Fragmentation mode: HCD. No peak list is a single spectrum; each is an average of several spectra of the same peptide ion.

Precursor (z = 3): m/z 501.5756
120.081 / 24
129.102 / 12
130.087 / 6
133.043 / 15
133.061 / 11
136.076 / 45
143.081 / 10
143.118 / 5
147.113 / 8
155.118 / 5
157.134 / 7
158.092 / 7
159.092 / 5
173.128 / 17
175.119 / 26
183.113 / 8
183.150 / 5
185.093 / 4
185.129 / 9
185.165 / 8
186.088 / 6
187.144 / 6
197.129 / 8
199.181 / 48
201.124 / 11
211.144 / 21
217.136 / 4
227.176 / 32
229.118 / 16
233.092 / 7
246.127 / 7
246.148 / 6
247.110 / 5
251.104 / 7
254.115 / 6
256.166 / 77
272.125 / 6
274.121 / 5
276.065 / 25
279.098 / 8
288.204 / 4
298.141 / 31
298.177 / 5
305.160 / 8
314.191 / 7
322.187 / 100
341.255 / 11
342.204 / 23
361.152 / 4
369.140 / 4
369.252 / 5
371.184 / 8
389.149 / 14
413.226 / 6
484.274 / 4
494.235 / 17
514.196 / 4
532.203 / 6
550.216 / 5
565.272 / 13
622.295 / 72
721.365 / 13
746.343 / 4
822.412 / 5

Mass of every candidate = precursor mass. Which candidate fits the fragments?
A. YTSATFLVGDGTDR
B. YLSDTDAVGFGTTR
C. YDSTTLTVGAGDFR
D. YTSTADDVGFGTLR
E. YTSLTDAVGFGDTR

Answer: C (YDSTTLTVGAGDFR).

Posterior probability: 0.99
Explained peaks: y2 at 322.187 | y6 at 622.295 | imm(Y) at 136.076 | y1 at 175.119 | imm(F) at 120.081 | y4 at 494.235 | y5 at 565.272 | y7 at 721.365 | y2-NH3 at 305.160 | b2 at 279.098 | y1-NH3 at 158.092 | a2 at 251.104 | int GAG at 186.088 | b5-H2O at 550.216 | y8 at 822.412